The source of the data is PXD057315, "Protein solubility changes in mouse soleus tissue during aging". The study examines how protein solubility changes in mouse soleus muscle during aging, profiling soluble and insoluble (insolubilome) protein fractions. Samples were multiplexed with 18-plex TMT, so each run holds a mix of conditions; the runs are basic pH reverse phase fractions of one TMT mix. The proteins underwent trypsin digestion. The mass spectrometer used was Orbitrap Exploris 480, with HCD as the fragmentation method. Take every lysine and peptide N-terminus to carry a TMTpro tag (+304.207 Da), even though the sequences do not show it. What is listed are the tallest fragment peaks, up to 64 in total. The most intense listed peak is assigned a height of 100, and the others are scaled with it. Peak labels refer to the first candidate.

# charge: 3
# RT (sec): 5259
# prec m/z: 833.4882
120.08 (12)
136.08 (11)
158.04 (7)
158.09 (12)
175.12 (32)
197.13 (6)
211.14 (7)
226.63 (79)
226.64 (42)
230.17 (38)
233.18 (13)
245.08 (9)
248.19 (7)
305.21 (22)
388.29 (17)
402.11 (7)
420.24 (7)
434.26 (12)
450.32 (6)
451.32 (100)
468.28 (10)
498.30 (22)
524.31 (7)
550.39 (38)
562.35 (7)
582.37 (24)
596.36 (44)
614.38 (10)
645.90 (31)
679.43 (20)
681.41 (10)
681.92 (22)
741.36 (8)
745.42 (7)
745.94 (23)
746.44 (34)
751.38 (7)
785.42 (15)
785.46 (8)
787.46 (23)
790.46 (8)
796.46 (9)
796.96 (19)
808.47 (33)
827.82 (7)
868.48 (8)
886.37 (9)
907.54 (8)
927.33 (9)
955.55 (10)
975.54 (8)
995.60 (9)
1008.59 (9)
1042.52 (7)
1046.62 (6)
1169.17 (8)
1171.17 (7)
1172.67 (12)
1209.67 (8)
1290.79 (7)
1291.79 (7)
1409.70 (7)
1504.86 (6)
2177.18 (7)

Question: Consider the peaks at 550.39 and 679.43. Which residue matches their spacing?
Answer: Peak-to-peak difference 129.04; matches glutamate (E), residue mass 129.04.

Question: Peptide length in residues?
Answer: 14 residues in total.

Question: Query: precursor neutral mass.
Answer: The expression (m/z − 1.00728) × 3 evaluates to 2497.443 Da.

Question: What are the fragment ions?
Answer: 451.32 [y1 +K], 550.39 [y2 +V], 679.43 [y3 +E], 808.47 [y4 +E], 907.54 [y5 +V], 1008.59 [y6 +T], 434.26 [b1 +E], 995.60 [b3 +KE], 498.30 [b3^2], 596.36 [b5^2 +PV], 1290.79 [b6 +V], 645.90 [b6^2], 681.41 [b7^2 +A], 745.94 [b8^2 +E], 796.46 [b9^2 +T], 790.46 [y4-18], 787.46 [b9-18^2], 305.21 [intact tag], 746.44 [b8^2 13C], 1291.79 [b6 13C]

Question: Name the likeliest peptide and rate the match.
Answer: EKEPVVAETVEEVK (prob. 99%)

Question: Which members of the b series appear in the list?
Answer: b1, b3, b5, b6, b7, b8 and b9.